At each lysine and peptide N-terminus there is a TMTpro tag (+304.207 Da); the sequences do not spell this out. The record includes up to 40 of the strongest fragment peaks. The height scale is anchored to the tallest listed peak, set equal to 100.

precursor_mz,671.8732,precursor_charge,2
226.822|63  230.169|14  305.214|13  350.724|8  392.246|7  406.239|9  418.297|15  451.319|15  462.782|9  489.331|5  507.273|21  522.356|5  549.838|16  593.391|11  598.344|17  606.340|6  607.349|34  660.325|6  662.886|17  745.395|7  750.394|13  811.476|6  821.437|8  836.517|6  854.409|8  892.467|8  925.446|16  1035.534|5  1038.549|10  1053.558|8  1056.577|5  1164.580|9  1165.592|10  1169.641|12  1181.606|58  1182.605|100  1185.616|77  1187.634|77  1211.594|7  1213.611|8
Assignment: LAGHQLRDE (90%)
Calculated mass: 1341.7326 Da | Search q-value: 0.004 | Protein match: Nod factor export ATP-binding protein I (nodI, Q6MRE9) | Measured neutral mass: 1341.732 Da
Ions assigned:
660.325 → y5
854.409 → y7 +GH
925.446 → y8 +A
418.297 → b1 +L
489.331 → b2 +A
811.476 → b5 +GHQ
406.239 → b5++
462.782 → b6++ +L
598.344 → b8++ +RD
305.214 → whole tag

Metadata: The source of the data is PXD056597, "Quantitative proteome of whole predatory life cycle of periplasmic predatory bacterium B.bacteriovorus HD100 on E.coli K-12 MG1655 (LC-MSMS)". The biological source of the sample is Bdellovibrio bacteriovorus HD100. Sample conditions: strain: HD100 and K-12 MG1655; material: cell pellet; genotype: wild type; medium: Ca/HEPES buffer. Digestion was done with trypsin. Instrument used: Orbitrap Fusion Lumos.